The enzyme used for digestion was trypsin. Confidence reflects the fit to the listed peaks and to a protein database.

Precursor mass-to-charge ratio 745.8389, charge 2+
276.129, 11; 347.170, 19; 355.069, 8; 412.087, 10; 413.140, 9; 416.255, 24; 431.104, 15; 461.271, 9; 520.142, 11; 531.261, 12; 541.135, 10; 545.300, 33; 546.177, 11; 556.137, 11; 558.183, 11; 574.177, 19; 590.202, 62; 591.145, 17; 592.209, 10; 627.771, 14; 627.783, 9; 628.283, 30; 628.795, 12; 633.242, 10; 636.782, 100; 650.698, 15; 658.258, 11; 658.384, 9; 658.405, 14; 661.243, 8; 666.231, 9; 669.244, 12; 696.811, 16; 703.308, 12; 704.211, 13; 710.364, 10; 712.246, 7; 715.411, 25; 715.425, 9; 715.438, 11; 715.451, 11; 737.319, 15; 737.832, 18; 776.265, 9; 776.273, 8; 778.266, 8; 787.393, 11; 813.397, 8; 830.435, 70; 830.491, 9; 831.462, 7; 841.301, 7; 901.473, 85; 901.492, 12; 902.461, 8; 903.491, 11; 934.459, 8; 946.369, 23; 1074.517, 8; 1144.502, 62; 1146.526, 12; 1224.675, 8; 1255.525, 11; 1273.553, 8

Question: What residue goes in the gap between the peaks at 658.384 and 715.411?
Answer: The residue matching the gap of 57.027 is glycine (G), residue mass 57.021.

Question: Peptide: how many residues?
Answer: Number of residues: 12.

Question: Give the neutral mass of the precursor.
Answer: Evaluating 2 × (m/z − 1.00728) gives 1489.663 Da.

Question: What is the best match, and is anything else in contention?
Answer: AFQY[Phospho]ADGLEQLR (0.99)

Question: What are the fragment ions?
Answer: 347.170 is b3 | 416.255 is y3 | 545.300 is y4 | 590.202 is b4 | 627.783 is y10-H2O^2 | 633.242 is a5 | 636.782 is y10^2 | 658.384 is y5 | 661.243 is b5 | 715.411 is y6 | 737.319 is prec-NH3^2 | 776.265 is b6 | 813.397 is y7-NH3 | 830.435 is y7 | 901.473 is y8 | 946.369 is b8 | 1144.502 is y9 | 1255.525 is y10-NH3

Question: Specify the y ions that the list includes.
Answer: y3, y4, y5, y6, y7, y8, y9 and y10.

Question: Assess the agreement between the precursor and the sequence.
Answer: Computed m/z 745.8374, giving +2.0 ppm error.

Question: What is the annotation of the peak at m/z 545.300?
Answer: Identity of m/z 545.300: y4 - the last 4 residues (EQLR), charge 1+.